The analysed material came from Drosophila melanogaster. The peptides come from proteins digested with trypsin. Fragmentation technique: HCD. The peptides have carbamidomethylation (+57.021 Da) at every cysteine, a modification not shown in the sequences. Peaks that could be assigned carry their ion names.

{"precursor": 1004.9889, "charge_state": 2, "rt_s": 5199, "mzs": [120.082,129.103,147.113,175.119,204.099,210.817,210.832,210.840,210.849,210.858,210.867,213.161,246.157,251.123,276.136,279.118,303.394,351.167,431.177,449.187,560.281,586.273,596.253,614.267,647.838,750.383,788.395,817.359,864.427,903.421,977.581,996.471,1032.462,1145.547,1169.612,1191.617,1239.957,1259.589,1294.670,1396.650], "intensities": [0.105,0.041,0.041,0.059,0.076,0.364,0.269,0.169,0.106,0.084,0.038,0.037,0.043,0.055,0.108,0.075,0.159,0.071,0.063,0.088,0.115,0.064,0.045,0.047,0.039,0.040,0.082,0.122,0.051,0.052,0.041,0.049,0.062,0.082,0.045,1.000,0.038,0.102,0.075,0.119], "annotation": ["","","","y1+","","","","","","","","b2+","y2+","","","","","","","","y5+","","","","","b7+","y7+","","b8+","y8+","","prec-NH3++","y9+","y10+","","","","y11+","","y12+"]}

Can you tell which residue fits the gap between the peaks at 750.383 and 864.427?
Subtraction gives 114.044, which matches the residue mass of asparagine (N) (114.043).

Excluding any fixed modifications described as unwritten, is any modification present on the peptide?
None.

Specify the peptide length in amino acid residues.
18 amino acid residues.

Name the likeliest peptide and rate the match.
VLAEEAHNIEDIDANEAR
Confidence in the match: 0.99

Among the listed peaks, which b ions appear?
b2, b7 and b8.

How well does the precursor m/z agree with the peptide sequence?
With a calculated m/z of 1004.9822, the error comes to +6.7 ppm.

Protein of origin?
ATP synthase F(1) complex subunit delta, mitochondrial (ATPsyndelta, Q9W2X6), residues 103 to 120.